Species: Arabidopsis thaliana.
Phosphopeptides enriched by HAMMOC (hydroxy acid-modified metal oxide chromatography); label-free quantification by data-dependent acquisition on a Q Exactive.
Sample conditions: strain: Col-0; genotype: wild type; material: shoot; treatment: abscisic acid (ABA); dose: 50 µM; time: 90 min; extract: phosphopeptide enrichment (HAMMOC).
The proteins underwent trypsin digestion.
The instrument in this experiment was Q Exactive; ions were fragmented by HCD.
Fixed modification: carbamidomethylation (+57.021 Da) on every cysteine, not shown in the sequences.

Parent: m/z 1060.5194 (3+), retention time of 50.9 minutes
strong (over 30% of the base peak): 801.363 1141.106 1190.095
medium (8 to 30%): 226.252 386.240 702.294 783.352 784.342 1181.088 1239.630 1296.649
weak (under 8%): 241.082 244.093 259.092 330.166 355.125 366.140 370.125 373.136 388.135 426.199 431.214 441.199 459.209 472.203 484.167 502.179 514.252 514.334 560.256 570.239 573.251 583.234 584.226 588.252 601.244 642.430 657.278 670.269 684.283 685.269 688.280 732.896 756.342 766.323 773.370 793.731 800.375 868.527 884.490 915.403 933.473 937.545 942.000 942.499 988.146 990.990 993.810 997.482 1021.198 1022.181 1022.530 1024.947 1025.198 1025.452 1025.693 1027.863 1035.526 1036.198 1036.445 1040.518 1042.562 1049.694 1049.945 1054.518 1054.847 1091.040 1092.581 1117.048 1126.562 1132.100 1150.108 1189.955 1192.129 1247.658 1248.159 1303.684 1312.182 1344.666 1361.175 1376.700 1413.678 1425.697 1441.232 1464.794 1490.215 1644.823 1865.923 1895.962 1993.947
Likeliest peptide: SIEEENVPTTVDSGAADTTVKS[Phospho]PEKKPAAK, 98%
PTMs: phosphorylation on S22; Formula: C131H220N35O54P; Calculated mass: 3178.5282 Da; Bond coverage: 16 of 29; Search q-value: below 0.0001; Order not fixed by the main ion series: S1-I2, P8-T9, S13-D17, T18-K21, P23-E24, P27-K30
Assigned peaks:
386.24,y4
514.33,y5
642.43,y6
868.53,y8
1035.53,y9
1464.79,y13
732.90,y13++
1865.92,y18
933.47,y18++
990.99,y19++
1040.52,y20++
1091.04,y21++
1190.10,y23++
1239.63,y24++
1296.65,y25++
1361.18,y26++
1425.70,y27++
1490.22,y28++
993.81,y28+++
330.17,b3
459.21,b4
588.25,b5
702.29,b6
801.36,b7
937.55,y9-H3PO4
884.49,y18-H3PO4++
942.00,y19-H3PO4++
1092.58,y22-H3PO4++
1141.11,y23-H3PO4++
1181.09,y23-H2O++
1247.66,y25-H3PO4++
1312.18,y26-H3PO4++
1376.70,y27-H3PO4++
1441.23,y28-H3PO4++
441.20,b4-H2O
570.24,b5-H2O
684.28,b6-H2O
685.27,b6-NH3
783.35,b7-H2O
784.34,b7-NH3
431.21,a4
560.26,a5
773.37,a7
1027.86,p-H3PO4+++
1054.52,p-H2O+++
1054.85,p-NH3+++
241.08,int. EE-H2O
244.09,int. EN
259.09,int. EE
355.13,int. EEN-H2O
370.13,int. EEE-H2O
373.14,int. EEN
388.14,int. EEE
472.20,int. EENV
502.18,int. EEEN
514.25,int. PTTVD
942.50,y19-H3PO4++ iso1
1248.16,y25-H3PO4++ iso1